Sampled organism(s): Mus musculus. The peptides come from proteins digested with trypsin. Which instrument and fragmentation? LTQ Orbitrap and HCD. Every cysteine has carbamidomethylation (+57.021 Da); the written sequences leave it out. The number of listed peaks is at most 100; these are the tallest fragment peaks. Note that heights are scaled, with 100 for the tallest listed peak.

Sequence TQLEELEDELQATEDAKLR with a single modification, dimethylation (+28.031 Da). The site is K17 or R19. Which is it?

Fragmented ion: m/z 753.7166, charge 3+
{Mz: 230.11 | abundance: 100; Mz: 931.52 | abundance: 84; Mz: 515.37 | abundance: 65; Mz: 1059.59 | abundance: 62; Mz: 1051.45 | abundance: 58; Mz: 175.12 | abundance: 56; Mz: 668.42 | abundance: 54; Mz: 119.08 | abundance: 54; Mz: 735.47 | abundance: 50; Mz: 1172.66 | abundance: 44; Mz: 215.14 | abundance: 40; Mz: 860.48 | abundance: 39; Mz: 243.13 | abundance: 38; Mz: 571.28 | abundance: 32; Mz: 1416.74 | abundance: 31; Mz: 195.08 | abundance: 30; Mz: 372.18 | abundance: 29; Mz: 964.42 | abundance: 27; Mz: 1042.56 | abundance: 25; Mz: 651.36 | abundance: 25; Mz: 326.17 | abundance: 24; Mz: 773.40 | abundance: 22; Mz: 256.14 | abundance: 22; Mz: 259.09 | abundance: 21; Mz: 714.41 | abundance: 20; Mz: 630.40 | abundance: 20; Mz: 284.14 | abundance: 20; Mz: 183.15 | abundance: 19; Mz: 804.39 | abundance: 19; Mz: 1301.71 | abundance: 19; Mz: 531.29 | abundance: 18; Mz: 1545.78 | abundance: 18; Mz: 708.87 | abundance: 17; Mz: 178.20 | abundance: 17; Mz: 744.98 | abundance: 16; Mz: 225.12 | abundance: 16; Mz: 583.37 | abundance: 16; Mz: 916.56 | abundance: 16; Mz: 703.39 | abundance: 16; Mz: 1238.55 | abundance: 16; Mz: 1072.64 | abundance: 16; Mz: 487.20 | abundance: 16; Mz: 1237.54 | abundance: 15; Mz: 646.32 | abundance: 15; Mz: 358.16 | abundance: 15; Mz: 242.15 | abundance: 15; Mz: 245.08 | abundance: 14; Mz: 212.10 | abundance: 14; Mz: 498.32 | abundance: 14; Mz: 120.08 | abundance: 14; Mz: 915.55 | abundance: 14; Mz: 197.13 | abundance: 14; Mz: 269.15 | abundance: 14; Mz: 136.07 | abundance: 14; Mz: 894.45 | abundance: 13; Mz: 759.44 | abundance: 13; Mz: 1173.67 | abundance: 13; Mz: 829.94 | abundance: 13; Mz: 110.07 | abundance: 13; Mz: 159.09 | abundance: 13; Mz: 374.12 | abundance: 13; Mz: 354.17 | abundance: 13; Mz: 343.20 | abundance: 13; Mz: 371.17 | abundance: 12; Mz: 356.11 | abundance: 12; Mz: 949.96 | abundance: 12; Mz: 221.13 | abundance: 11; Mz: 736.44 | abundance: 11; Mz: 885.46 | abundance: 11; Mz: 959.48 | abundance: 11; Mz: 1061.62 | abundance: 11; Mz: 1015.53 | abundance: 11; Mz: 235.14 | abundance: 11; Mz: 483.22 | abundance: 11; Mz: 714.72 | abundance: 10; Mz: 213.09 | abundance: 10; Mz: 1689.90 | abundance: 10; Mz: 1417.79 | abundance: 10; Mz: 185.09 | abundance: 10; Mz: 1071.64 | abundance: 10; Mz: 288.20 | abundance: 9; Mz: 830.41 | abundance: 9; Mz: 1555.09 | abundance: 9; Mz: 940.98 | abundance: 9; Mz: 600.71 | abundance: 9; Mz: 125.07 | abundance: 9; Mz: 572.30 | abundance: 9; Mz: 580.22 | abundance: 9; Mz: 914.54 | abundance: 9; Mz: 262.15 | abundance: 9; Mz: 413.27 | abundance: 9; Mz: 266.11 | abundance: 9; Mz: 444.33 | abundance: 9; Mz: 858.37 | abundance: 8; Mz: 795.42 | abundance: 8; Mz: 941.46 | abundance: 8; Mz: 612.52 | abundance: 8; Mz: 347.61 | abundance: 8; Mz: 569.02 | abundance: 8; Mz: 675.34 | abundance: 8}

Site: K17. Peptide: TQLEELEDELQATEDAK(me2)LR. Fits K17, not R19: y1 at 175.12 and y2 at 288.20.

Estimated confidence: 0.90
Peak annotations:
175.12 → y1
212.10 → b2-H2O
213.09 → b2-NH3
230.11 → b2
288.20 → y2
326.17 → b3-NH3
343.20 → b3
354.17 → int. LEE-H2O
356.11 → int. EDE-H2O
358.16 → int. LED
372.18 → int. LEE
374.12 → int. EDE
444.33 → y3
487.20 → int. ELED
515.37 → y4
630.40 → y5
651.36 → y11²⁺
708.87 → y12²⁺
759.44 → y6
773.40 → y13²⁺
829.94 → y14²⁺
860.48 → y7
885.46 → y15-H2O²⁺
894.45 → y15²⁺
931.52 → y8
1015.53 → y17²⁺
1042.56 → y9-NH3
1059.59 → y9
1172.66 → y10
1301.71 → y11
1416.74 → y12
1545.78 → y13